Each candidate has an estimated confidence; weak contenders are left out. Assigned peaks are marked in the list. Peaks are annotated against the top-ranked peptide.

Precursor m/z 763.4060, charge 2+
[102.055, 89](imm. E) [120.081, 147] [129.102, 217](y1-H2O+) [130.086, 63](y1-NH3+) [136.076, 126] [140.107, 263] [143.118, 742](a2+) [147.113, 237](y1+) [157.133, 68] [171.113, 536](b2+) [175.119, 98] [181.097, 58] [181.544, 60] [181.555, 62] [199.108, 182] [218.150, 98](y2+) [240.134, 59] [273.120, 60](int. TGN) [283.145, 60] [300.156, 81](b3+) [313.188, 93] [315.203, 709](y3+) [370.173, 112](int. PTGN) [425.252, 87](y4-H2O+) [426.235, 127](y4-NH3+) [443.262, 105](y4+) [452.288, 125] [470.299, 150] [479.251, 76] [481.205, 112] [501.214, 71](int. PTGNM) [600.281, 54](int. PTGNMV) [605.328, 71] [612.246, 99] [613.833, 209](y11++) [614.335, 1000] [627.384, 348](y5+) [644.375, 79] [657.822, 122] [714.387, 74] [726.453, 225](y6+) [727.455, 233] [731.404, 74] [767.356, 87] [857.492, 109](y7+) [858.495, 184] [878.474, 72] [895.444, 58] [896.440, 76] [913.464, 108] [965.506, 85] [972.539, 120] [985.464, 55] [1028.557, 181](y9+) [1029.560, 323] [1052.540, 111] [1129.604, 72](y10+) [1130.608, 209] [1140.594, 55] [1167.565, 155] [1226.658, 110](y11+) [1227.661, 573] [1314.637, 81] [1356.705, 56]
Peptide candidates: {"GIEPTGNMVK[+56.0262]QPAK": "90%"}
Modifications: propionylation on K10 | Elemental formula: C66H112N18O21S | Theoretical neutral mass: 1524.7970 Da | Protein match: Filamin-B (FLNB, O75369) | Location: 263-276 | Measured neutral mass: 1524.797 Da

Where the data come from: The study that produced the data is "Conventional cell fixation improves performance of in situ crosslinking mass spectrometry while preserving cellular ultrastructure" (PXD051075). The study covers Escherichia coli and Homo sapiens. Recorded for this sample: strain: A549; material: cells; treatment: 4% formaldehyde fixation; dose: 1 mM labeling reagent; time: 30 min labeling; medium: Ham's F-12K with 10% FBS. Peptides were generated by digestion with trypsin. Acquisition: HCD on Orbitrap Eclipse.